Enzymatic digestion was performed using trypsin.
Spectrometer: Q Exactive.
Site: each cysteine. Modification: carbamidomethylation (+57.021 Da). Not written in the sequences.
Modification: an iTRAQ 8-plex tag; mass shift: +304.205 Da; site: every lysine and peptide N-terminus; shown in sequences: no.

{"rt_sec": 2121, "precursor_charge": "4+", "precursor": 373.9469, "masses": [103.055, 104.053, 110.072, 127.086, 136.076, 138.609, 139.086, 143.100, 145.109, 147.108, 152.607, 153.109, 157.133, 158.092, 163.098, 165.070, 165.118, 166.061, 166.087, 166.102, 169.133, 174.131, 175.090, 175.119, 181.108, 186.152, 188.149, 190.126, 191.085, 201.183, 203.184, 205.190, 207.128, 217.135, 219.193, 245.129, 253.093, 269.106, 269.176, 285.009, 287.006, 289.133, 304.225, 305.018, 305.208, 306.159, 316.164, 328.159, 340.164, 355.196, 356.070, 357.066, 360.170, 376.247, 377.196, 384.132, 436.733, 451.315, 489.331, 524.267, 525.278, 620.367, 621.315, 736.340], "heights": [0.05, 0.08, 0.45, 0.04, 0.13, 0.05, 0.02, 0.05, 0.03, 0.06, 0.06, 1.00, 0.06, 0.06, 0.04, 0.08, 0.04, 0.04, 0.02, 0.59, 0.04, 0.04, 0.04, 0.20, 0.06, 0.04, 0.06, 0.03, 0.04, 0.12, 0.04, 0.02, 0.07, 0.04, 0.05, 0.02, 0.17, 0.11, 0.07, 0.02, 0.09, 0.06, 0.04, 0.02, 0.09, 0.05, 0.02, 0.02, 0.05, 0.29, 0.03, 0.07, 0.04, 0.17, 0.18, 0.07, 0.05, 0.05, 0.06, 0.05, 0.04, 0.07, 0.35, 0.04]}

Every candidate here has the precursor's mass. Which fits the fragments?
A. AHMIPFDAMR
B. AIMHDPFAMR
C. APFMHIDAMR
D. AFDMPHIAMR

B.

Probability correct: 99%
Assigned peaks: 175.119: y1; 306.159: y2; 377.196: y3; 524.267: y4; 621.315: y5; 736.340: y6; 376.247: b1; 489.331: b2; 620.367: b3; 436.733: b5^2; 158.092: y1-17; 289.133: y2-17; 360.170: y3-17; 316.164: PFA internal; 384.132: MHD internal; 104.053: imm M; 110.072: imm H